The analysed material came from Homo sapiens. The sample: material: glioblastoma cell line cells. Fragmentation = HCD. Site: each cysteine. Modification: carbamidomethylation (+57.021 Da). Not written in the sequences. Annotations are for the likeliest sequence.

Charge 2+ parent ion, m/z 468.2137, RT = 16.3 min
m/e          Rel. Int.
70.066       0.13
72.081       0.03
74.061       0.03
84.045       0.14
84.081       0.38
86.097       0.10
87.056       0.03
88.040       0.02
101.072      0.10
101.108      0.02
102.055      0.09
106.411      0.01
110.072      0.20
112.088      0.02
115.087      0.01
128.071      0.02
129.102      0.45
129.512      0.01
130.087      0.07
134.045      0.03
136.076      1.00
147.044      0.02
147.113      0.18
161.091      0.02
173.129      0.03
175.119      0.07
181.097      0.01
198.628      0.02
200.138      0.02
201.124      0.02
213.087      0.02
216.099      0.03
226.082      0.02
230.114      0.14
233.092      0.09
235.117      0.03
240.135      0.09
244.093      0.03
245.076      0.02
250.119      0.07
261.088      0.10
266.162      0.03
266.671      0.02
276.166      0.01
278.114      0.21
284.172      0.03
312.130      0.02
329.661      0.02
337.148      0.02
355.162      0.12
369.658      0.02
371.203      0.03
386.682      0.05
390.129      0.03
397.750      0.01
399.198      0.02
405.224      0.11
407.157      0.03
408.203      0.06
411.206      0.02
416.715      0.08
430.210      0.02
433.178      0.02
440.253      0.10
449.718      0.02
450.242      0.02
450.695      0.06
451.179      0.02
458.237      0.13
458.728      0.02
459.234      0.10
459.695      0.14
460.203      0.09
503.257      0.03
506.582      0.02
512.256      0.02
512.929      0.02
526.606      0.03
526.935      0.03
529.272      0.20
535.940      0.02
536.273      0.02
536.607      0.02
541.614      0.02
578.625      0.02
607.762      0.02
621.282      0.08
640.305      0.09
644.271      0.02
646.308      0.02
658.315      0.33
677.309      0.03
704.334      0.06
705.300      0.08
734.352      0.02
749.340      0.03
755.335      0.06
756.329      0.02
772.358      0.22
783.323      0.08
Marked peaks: 147.113: y1 +K, 284.172: y2 +H, 371.203: y3 +S, 458.237: y4 +S, 529.272: y5 +A, 658.315: y6 +E, 329.661: y6++, 772.358: y7 +N, 386.682: y7++, 278.114: b2 +YN, 407.157: b3 +E, 129.102: y1-H2O, 130.087: y1-NH3, 266.162: y2-H2O, 640.305: y6-H2O, 755.335: y7-NH3, 261.088: b2-NH3, 390.129: b3-NH3, 250.119: a2, 216.099: internal NE-CO, 226.082: internal NE-H2O, 244.093: internal NE, 312.130: internal SSH, 84.045: immonium E-H2O, 84.081: immonium K-NH3, 87.056: immonium N, 101.108: immonium K, 102.055: immonium E, 110.072: immonium H, 136.076: immonium Y
Peptide matches:
#1 YNEASSHK (very strong)
Modifications: none; Molecular formula: C39H58N12O15; Calculated mass: 934.4145 Da; Intensity explained: 59%; Backbone bonds with an ion: 7 of 7; Protein: Tubulin beta-3 chain (TUBB3, Q13509); Measured neutral mass: 934.413 Da; Order not shown by the fragments: none